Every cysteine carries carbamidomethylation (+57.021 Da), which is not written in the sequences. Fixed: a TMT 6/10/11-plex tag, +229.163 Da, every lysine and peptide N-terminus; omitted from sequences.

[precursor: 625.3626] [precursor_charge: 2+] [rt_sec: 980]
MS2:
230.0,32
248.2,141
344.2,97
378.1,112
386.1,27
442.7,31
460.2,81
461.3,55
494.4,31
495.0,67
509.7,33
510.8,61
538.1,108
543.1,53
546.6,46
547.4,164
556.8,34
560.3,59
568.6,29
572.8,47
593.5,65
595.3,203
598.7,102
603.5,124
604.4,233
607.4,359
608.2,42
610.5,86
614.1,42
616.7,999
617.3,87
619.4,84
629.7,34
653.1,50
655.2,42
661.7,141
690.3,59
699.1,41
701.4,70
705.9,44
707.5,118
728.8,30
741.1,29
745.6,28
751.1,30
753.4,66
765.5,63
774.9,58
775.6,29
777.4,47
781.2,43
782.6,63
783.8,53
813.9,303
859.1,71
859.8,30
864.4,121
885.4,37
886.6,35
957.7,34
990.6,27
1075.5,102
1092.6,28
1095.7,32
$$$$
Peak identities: y6 at 690.3, y7 at 777.4, y8 at 864.4, b1 at 386.1, b3 at 560.3, b6 2+ at 460.2, b8 at 1075.5, a7 at 990.6, prec-H2O 2+ at 616.7, prec-NH3 2+ at 617.3
Likeliest peptide: RSSPVYVGR, 0.99
Molecular formula: C52[13C]4H93N16[15N]O15 | Error: -2.8 ppm | Bonds covered: 5 of 8 | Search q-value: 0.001 | Taxon: Homo sapiens | Observed mass: 1248.711 Da | Order not shown by the fragments: P4-Y6, V7-G8

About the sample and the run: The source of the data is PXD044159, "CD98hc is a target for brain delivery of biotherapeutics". Sample organism: Homo sapiens. Enzyme: trypsin. Precursors were fragmented using CID; instrument: Orbitrap Fusion. The fragment scans are low resolution (about ±0.5 m/z).